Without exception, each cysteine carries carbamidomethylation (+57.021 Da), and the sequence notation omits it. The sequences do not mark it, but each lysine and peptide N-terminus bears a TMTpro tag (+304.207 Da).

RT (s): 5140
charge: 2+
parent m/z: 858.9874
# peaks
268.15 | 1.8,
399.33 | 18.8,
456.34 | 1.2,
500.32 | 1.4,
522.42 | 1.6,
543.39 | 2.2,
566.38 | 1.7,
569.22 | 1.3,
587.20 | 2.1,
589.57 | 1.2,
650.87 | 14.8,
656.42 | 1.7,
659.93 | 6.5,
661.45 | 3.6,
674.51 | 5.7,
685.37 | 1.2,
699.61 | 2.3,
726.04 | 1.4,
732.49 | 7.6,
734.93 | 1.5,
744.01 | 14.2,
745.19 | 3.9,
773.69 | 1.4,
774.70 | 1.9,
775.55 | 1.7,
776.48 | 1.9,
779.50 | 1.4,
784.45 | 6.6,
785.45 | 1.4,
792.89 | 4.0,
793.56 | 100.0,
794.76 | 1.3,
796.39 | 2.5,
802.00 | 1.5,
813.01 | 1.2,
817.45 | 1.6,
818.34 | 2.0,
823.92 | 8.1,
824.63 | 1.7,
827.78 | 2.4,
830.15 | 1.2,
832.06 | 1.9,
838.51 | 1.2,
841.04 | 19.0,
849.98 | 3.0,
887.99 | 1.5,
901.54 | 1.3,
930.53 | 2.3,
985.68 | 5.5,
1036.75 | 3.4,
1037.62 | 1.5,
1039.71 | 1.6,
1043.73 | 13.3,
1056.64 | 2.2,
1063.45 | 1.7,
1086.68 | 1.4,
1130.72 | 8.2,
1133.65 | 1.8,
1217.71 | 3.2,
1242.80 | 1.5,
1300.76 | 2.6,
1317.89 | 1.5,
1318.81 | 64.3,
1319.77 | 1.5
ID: GLGEAPTLSSTPAVL
ID confidence: 50%
Other possibilities: GIGEAPTLSSTPAVL (prob. 50%)
Leucine and isoleucine cannot be told apart here.
Observed mass: 1715.960 Da
Ions assigned for the leading candidate: 1318.81 (b11); 399.33 (y4); 1043.73 (b8); 1130.72 (b9); 732.49 (b5); 674.51 (y7); 985.68 (y10); 661.45 (b4); 1217.71 (b10); 849.98 (precursor-H2O++); 1300.76 (b11-H2O); 930.53 (b7); 1056.64 (y11); 1319.77 (b11 iso1)

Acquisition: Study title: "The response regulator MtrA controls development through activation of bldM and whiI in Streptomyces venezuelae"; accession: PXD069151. The sample was taken from Streptomyces venezuelae. Conditions of this sample: strain: NRRL B-65442; material: mycelium from agar colonies; time: 5 days; mixed channels: wild type and mtrA deletion, each on MYM agar and R2YE agar; genome: NZ_CP018074.1. Digestion: trypsin. Spectra were recorded on Orbitrap Eclipse using CID fragmentation. The fragment scans are low resolution (about ±0.5 m/z).